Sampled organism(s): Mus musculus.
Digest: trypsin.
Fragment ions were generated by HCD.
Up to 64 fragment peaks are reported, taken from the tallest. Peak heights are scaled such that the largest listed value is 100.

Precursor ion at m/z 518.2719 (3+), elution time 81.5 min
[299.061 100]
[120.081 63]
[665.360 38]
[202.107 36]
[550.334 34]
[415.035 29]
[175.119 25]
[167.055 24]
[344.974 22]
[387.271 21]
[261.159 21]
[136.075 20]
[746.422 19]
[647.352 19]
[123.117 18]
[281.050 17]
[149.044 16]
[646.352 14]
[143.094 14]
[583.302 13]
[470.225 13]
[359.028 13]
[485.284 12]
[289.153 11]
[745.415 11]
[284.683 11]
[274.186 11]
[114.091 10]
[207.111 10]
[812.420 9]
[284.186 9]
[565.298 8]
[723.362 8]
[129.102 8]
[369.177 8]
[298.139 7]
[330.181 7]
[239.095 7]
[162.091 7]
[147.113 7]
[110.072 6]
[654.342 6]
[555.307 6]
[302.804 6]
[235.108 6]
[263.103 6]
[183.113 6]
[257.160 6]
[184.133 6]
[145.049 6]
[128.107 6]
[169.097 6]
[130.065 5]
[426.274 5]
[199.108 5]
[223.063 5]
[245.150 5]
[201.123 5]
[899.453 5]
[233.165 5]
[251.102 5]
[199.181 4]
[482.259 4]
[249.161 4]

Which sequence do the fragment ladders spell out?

With m/z 518.2719 and charge 3+, the precursor has a neutral mass of 1551.794 Da.

y series read C-terminus first; origin at water plus a proton (19.018):
y1 175.119: +156.101 = R
y2 274.186: +99.067 = V
y3 387.271: +113.085 = L/I
y4 550.334: +163.063 = Y
y5 665.360: +115.026 = D
y6 812.420: +147.060 = F
y7 899.453: +87.033 = S
Whole peptide (MH+) minus the last y ion: 653.35 = residues not identified by this step

The b ions, taken from the N-terminus, build up from a proton (1.007):
b2 199.108: +198.101 = tentatively P + T, order unknown
b? 470.225: +271.117 = tentatively D + R, order unknown
b? 583.302: +113.077 = L/I
b? 654.342: +71.040 = A

These singly charged ions give only part of the sequence: [198.101][271.117]LASFDYLVR. Read L as L or I.

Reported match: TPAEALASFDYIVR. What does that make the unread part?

198.101 = TP (calculated 198.100)
271.117 = AEA (calculated 271.117)
Its calculated mass is 1551.793 Da, and the precursor gives 1551.794.

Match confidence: high
Fragment matches: 120.08 is imm. F | 136.08 is imm. Y | 175.12 is y1 | 199.11 is b2 | 257.16 is y2-17 | 274.19 is y2 | 298.14 is int(PAE) | 369.18 is int(PAEA) | 387.27 is y3 | 470.23 is b5 | 482.26 is int(PAEAL) | 550.33 is y4 | 565.30 is b6-18 | 583.30 is b6 | 647.35 is y5-18 | 654.34 is b7 | 665.36 is y5 | 723.36 is b8-18 | 812.42 is y6 | 899.45 is y7